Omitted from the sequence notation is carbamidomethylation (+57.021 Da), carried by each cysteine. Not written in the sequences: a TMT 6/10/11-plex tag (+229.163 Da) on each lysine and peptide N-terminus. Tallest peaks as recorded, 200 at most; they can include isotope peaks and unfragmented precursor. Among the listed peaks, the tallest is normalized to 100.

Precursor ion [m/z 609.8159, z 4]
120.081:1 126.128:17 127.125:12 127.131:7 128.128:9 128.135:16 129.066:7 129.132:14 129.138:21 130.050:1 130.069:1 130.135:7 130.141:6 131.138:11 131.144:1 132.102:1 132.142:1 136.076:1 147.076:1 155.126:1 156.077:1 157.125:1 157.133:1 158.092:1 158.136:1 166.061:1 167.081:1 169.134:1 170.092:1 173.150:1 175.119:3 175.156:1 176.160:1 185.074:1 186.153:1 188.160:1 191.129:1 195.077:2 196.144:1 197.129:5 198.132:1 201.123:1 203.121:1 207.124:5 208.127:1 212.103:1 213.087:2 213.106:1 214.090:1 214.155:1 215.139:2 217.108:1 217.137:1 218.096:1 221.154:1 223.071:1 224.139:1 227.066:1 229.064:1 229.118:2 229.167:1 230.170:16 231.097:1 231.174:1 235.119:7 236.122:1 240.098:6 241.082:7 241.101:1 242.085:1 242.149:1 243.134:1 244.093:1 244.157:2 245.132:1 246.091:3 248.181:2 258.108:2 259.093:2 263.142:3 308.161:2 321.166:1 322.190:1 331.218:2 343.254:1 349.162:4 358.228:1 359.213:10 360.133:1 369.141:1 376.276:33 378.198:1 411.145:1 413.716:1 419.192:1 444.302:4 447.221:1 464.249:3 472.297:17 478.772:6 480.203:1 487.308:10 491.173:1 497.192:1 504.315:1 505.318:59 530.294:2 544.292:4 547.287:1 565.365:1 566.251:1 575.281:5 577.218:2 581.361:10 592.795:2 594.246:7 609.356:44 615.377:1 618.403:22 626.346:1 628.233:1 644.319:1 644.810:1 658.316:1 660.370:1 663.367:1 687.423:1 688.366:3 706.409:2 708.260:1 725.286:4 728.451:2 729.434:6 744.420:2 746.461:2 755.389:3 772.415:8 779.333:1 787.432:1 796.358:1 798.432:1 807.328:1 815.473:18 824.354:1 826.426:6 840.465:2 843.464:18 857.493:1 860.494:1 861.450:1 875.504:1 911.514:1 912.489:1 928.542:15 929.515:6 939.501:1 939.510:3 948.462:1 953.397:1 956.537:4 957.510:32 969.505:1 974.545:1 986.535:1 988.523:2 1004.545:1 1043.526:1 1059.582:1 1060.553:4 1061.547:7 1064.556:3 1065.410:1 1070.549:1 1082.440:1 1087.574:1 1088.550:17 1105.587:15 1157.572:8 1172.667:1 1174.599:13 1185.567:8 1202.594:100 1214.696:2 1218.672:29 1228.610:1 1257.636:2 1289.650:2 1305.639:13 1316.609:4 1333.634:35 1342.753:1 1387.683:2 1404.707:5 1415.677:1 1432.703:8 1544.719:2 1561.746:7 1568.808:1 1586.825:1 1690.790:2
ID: EIHPHNMNMVEEQIEK
Confidence: high, 99%
PTMs: only the fixed ones; Chemical formula: C99[13C]8H172N26[15N]2O32S2; Monoisotopic mass: 2435.2343 Da; Error: +0.1 ppm; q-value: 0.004; Precursor neutral mass: 2435.234 Da; Order taken from the database: H3-P4
Matched peaks: 1202.594: b8, 505.318: y2, 1333.634: b9, 376.276: y1, 957.510: b6, 618.403: y3, 129.138: tag reporter, 843.464: b5, 815.473: a5, 472.297: b2, 1088.550: b7, 126.128: tag reporter, 230.170: intact tag, 128.135: tag reporter, 129.132: tag reporter, 1305.639: a9, 1174.599: a8, 127.125: tag reporter, 131.138: tag reporter, 359.213: b1, 581.361: a3, 487.308: y2-18, 128.128: tag reporter, 1432.703: b10, 1185.567: b8-17, 127.131: tag reporter, 594.246: int. PHNMN, 241.082: int. EE-18, 235.119: int. HP, 1561.746: b11, 130.135: tag reporter, 240.098: int. EQ-18, 130.141: tag reporter, 729.434: y4-17, 929.515: a6, 1404.707: a10, 207.124: int. HP-28, 725.286: int. PHNMNM, 349.162: int. PHN, 1060.553: a7, 1316.609: b9-17, 444.302: a2, 246.091: int. NM, 746.461: y4, 258.108: int. EQ, 259.093: int. EE, 244.157: y2-18^2, 728.451: y4-18, 1690.790: b12, 215.139: int. IE-28, 1544.719: b11-17, 706.409: b4, 592.795: b8-18^2, 331.218: a1, 229.118: int. VE, 480.203: int. PHNM, 875.504: y5, 360.133: int. NMN, 1415.677: b10-17, 939.501: b6-18, 214.155: int. QI-28, 491.173: int. NMNM, 497.192: int. HNMN, 243.134: int. IE, 658.316: b9-18^2, 201.123: int. VE-28, 231.174: intact tag M+1, 231.097: int. EE-28, 218.096: int. NM-28, 242.085: int. EE-18 M+1, 1004.545: y6, 208.127: int. HP-28 M+1, 236.122: int. HP M+1, 132.142: tag reporter M+1, 242.149: int. QI, 857.493: y5-18, 241.101: int. EQ-18 M+1, 131.144: tag reporter, 986.535: y6-18, 1070.549: b7-18

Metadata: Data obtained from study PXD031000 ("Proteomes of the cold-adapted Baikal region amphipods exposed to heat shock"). Experimental condition: organism: Gammarus lacustris; material: whole body; mixed conditions: heat shock (24.6 °C, 24 h), control 6 °C before and after exposition, pooled reference. Digest: trypsin. Acquisition instrument: Q Exactive. The software merged each recognised isotope cluster into one peak at charge 1.